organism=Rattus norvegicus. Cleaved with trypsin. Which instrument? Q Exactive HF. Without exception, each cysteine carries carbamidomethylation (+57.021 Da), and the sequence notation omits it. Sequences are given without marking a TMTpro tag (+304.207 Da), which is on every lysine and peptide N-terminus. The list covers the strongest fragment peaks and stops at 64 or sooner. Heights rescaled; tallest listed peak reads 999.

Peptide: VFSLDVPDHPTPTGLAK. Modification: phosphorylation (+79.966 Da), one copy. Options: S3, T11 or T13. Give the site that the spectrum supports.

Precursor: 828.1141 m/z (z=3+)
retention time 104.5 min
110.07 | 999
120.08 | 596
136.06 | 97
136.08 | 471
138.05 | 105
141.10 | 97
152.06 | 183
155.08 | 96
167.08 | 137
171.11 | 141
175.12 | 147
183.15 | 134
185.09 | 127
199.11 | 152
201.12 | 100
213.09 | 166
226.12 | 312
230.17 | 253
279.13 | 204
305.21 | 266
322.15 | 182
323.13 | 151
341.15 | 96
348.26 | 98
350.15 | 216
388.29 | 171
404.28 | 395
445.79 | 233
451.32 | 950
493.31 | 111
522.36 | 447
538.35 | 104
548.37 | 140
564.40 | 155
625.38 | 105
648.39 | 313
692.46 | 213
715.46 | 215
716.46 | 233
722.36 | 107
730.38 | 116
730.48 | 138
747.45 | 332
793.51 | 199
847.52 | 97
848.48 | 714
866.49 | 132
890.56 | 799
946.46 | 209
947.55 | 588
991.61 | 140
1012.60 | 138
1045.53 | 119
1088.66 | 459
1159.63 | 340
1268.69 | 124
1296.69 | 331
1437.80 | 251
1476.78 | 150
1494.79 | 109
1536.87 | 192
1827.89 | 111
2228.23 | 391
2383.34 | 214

The site of modification is S3; the peptide is VFS(+79.97)LDVPDHPTPTGLAK. ion(s): b5 at 946.46, y8 at 1088.66 and y11 at 1437.80 | fits: S3 | does not fit: T11. Placement on S3 fits y6 at 890.56, y8 at 1088.66 and y11 at 1437.80; placement on T13 does not.

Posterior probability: 99%
Matched peaks: 110.07 is Imm-H, 120.08 is Imm-F, 171.11 is int GL, 185.09 is int PD-CO, 199.11 is int PT, 213.09 is int PD, 305.21 is cleaved tag, 350.15 is int PDH, 404.28 is b1, 445.79 is y6^2, 451.32 is y1, 522.36 is y2, 692.46 is y4, 793.51 is y5, 848.48 is b5-H3PO4, 890.56 is y6, 946.46 is b5, 947.55 is b6-H3PO4, 991.61 is y7, 1045.53 is b6, 1088.66 is y8, 1159.63 is b8-H3PO4, 1296.69 is b9-H3PO4, 1437.80 is y11, 1494.79 is b11-H3PO4, 1536.87 is y12